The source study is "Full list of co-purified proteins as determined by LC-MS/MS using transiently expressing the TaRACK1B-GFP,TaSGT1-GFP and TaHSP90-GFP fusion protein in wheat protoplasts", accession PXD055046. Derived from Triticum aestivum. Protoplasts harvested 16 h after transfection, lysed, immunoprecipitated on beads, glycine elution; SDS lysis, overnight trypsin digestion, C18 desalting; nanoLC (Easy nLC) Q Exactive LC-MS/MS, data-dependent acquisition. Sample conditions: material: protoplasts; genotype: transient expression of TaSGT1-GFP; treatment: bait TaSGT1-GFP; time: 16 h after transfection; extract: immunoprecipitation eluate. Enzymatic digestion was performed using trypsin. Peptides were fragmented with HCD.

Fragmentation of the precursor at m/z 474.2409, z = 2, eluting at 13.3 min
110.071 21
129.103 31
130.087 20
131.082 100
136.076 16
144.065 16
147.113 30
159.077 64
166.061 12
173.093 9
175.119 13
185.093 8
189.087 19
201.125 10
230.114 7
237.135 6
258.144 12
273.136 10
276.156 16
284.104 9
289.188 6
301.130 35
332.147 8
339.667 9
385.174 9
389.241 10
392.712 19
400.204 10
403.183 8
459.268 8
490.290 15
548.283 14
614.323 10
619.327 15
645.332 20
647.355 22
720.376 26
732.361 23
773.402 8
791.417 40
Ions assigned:
| m/z | ion |
|---|---|
| 147.113 | y1 +K |
| 289.188 | y3 +AA |
| 548.283 | y5 +MQ |
| 647.355 | y6 +V |
| 392.712 | y7^2 +H |
| 301.130 | b2 +YH |
| 400.204 | b3 +V |
| 129.103 | y1-18 |
| 130.087 | y1-17 |
| 201.125 | y2-17 |
| 273.136 | a2 |
| 110.071 | immonium H |
| 136.076 | immonium Y |
Leading candidate: YHVMQAAK
Conf.: 99%
Lower-ranked matches: none close
Theoretical neutral mass: 946.4695 Da
Mass error: -2.3 ppm
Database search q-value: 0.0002
Observed mass: 946.467 Da